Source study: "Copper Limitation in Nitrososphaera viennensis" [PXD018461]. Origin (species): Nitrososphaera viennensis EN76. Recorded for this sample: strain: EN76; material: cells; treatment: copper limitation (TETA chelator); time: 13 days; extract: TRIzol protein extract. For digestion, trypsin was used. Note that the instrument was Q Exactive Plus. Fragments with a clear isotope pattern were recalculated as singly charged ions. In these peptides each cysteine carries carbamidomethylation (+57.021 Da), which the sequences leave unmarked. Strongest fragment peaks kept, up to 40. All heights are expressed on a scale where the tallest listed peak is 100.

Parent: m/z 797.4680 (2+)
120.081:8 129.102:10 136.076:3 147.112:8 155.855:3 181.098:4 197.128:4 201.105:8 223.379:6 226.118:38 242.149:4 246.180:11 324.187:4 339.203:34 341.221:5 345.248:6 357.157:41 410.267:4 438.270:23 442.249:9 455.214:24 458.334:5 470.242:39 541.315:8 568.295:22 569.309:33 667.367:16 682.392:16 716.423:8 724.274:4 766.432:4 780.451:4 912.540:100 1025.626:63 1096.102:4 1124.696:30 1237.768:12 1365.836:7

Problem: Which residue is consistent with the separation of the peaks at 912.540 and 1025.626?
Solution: The interval measures 113.086 and matches leucine or isoleucine (L/I), residue mass 113.084.

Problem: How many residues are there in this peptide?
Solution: It has 14 residues.

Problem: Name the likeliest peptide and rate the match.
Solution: MPQLVIPVEEIVVK
Assignment confidence: firm

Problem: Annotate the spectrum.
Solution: 129.102 y1-H2O, 147.112 y1, 197.128 int(PV), 201.105 a2, 226.118 int(PQ), 242.149 int(QL), 246.180 y2, 339.203 int(PQL), 345.248 y3, 357.157 b3, 438.270 int(PQLV), 442.249 a4, 455.214 int(PVEE), 458.334 y4, 470.242 b4, 541.315 a5, 568.295 int(PVEEI), 569.309 b5, 667.367 int(PVEEIV), 682.392 b6, 716.423 y6, 912.540 y8, 1025.626 y9, 1124.696 y10, 1237.768 y11, 1365.836 y12

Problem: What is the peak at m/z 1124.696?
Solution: m/z 1124.696 is assigned as y10, that is, the last 10 residues (VIPVEEIVVK), charge 1+.

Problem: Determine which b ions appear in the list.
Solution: b3, b4, b5 and b6.